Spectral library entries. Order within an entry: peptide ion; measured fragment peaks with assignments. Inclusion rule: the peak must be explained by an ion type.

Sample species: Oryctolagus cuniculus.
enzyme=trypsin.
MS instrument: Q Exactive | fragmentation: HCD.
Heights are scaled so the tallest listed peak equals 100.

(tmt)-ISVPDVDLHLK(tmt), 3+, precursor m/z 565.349
110.071 100 <immonium H> / 230.170 21 <cleaved tag> / 313.712 29 <y_3^2+> / 376.275 41 <y_1> / 430.283 17 <b_2> / 489.359 41 <y_2> / 511.340 13 <b_3-H2O> / 529.354 33 <b_3> / 741.436 23 <b_5> / 955.531 23 <b_7>
Confidence in the match: very high, 99%